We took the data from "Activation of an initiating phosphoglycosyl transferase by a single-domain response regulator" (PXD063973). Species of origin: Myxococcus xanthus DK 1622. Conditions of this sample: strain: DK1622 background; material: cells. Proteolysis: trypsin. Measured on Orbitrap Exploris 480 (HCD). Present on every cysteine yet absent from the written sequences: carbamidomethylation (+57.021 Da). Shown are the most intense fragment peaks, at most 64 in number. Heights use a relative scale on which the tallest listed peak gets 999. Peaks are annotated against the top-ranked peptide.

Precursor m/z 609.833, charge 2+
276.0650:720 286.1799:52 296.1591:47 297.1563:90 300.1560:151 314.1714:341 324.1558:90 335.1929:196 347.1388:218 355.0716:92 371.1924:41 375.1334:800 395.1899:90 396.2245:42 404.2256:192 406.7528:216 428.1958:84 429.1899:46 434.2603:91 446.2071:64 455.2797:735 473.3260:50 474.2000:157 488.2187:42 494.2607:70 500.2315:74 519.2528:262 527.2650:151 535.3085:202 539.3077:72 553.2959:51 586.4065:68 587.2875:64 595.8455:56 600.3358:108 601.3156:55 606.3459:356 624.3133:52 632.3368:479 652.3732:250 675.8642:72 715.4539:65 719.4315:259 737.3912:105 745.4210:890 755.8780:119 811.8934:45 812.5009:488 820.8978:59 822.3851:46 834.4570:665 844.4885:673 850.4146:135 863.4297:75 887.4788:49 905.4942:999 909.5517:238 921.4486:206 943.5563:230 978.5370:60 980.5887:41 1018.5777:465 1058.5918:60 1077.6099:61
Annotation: [(335.1929, "y3"), (434.2603, "y4"), (535.3085, "y5"), (606.3459, "y6"), (719.4315, "y7"), (834.4570, "y8"), (905.4942, "y9"), (1018.5777, "y10"), (314.1714, "b3"), (500.2315, "b5"), (887.4788, "y9-H2O"), (296.1591, "b3-H2O"), (286.1799, "a3"), (601.3156, "parent-NH3²⁺"), (300.1560, "internal IAD"), (371.1924, "internal ADLA")]
Peptide candidates:
#1 AEIADLATVTSK [secure, 99%]
Formula: C52H91N13O20
Intensity explained: 31%
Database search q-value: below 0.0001
Probable second peptide in the scan: CDVVLIDTAGR (2+), giving b2 276.0650, b3 375.1334, y4 404.2256, b4 474.2000, y5 519.2528, b5 587.2875, y6 632.3368, y7 745.4210, y8 844.4885, y9 943.5563